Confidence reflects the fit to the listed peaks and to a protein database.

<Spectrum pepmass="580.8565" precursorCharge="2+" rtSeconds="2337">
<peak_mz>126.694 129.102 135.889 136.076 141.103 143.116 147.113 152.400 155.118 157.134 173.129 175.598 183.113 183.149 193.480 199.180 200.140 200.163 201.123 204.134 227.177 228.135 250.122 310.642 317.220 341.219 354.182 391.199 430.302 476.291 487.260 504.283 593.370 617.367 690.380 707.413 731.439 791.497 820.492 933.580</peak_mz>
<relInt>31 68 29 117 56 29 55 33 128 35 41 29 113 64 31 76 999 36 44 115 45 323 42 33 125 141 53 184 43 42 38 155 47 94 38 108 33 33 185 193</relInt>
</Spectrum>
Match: NIILNYLIGK (confident, 99%)
Chemical formula: C55H93N13O14 | Calculated mass: 1159.6965 Da | Precursor mass error: +1.7 ppm | Backbone bonds with an ion: 8 of 9 | Measured neutral mass: 1159.698 Da
Annotated peaks:
129.102 y1-H2O
136.076 Imm-Y
147.113 y1
199.180 int. II-CO
200.140 a2
204.134 y2
227.177 int. II
228.135 b2
317.220 y3
341.219 b3
391.199 int. LNY
430.302 y4
504.283 int. ILNY
593.370 y5
690.380 y6-NH3
707.413 y6
820.492 y7
933.580 y8

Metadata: Recorded for this sample: organism: Plasmodium falciparum; strain: NF54; extract: streptavidin pull-down of biotinylated proteins; method: nanoLC-MS/MS Orbitrap Exploris 480 DDA positive mode. The digestion used trypsin. Acquired with HCD fragmentation.